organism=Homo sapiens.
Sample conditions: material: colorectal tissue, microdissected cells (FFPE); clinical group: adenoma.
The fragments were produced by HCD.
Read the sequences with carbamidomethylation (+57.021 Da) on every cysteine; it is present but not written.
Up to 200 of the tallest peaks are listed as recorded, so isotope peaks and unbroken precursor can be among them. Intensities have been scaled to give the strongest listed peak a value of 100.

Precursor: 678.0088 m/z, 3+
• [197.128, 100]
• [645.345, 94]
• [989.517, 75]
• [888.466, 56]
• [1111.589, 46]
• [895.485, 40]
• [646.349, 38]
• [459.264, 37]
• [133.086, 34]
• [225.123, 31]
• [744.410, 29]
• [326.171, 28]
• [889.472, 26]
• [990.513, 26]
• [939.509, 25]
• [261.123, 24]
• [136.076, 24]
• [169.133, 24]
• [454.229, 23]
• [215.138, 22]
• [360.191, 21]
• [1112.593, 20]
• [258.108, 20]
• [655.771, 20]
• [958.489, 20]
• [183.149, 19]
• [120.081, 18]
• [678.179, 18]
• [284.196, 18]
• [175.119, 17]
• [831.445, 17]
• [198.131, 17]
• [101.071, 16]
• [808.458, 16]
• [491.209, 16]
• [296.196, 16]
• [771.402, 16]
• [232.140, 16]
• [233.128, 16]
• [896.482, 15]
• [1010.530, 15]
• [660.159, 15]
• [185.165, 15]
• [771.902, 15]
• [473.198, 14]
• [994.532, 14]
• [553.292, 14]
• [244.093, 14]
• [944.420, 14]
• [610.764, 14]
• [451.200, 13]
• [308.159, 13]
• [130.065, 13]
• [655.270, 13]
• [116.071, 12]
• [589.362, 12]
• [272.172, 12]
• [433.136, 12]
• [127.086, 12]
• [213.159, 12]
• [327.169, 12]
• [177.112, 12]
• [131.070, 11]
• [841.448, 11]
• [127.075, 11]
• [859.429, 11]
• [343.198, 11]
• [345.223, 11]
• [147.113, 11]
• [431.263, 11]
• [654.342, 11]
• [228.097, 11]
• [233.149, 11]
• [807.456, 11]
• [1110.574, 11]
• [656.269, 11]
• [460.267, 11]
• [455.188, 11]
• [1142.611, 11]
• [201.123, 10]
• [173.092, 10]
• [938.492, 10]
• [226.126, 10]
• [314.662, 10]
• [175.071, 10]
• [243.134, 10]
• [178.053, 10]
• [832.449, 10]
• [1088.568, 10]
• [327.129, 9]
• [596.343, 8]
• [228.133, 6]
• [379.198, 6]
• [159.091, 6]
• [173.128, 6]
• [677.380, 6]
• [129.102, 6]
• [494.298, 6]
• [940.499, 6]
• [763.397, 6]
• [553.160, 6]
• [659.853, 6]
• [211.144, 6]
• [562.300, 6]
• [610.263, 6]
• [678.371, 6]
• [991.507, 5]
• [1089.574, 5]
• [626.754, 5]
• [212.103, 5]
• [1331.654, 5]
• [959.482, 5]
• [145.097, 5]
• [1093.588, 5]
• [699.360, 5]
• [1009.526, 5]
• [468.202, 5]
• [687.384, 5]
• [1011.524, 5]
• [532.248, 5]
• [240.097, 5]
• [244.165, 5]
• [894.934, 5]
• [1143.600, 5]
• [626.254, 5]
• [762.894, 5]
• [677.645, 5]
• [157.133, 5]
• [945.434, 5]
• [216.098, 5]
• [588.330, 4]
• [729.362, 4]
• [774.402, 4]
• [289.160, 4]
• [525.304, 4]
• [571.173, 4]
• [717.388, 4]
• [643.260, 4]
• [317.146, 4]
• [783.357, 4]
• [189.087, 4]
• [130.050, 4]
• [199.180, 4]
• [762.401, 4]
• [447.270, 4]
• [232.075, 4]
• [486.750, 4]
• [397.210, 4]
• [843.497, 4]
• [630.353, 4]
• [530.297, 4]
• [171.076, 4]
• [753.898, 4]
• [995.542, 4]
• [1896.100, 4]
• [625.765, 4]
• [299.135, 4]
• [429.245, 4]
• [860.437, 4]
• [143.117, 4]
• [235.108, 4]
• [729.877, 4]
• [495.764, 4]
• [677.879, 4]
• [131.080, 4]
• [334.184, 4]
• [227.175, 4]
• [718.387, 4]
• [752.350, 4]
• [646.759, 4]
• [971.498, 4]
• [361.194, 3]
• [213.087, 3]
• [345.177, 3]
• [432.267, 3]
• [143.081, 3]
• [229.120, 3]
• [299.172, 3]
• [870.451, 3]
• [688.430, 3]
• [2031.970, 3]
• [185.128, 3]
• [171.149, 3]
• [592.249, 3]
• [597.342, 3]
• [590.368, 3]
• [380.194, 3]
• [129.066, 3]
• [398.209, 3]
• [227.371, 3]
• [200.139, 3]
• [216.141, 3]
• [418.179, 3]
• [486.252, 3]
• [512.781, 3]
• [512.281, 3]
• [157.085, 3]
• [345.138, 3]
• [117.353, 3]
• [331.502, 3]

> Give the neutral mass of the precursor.
The calculation (m/z − 1.00728) × 3 returns 2031.005 Da.

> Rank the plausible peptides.
SSTSQPLDQVTGSVWNLGR, almost certain

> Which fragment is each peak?
175.119 → y1
232.140 → y2
345.223 → y3
459.264 → y4
645.345 → y5
744.410 → y6
831.445 → y7
888.466 → y8
989.517 → y9
1088.568 → y10
1331.654 → y12
771.402 → y14²⁺
175.071 → b2
491.209 → b5
944.420 → b9
314.662 → y5-NH3²⁺
870.451 → y8-H2O
971.498 → y9-H2O
486.252 → y9-H2O²⁺
486.750 → y9-NH3²⁺
762.401 → y14-H2O²⁺
762.894 → y14-NH3²⁺
258.108 → b3-H2O
345.138 → b4-H2O
473.198 → b5-H2O
299.135 → internal-TSQ-H2O
317.146 → internal-TSQ
326.171 → internal-PLD
345.177 → internal-VTGS
454.229 → internal-QPLD
553.292 → internal-PLDQV
654.342 → internal-PLDQVT
101.071 → Imm-Q
159.091 → Imm-W
460.267 → y4+i
646.349 → y5+i
763.397 → y14-NH3²⁺+i
771.902 → y14²⁺+i
832.449 → y7+i
889.472 → y8+i
990.513 → y9+i
1089.574 → y10+i